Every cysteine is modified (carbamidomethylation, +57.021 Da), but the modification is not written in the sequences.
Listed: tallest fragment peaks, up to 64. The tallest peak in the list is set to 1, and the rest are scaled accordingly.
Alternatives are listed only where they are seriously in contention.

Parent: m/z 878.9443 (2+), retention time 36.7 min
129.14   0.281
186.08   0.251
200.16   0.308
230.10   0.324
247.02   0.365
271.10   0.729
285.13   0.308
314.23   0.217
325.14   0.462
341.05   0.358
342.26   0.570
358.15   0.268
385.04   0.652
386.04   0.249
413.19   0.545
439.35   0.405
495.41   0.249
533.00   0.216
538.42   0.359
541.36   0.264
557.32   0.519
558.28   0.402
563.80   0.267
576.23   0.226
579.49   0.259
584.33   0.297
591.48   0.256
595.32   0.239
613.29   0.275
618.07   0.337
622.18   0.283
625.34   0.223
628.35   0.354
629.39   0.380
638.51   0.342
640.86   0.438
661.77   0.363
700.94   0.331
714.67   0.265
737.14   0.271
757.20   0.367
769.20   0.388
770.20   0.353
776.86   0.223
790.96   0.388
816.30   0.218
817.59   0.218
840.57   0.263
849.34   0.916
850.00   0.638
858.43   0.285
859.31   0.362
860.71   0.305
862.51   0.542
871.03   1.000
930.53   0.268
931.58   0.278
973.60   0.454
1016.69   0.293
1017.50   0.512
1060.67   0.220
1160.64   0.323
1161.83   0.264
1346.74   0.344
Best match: AAQAAQAESATEAPLTAR
Confidence: confident, 99%
Chemical formula: C72H121N23O28; Calculated mass: 1755.8751 Da; Matched intensity: 21%; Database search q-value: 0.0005; Observed mass: 1755.874 Da
Fragment assignments:
b3 271.10
a4 314.23
b4-NH3 325.14
b4 342.26
b5 413.19
b6 541.36
y5 557.32
a7 584.33
b7-NH3 595.32
y6 628.35
y8 858.43
y10 1016.69

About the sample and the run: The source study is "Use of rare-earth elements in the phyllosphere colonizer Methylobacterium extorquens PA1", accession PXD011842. In terms of species, the sample is from Methylorubrum extorquens PA1. Experimental condition: strain: PA1; material: bacterial cells. Proteins were digested with trypsin. Measured on Orbitrap Fusion (HCD). The fragment scans are low resolution (about ±0.5 m/z).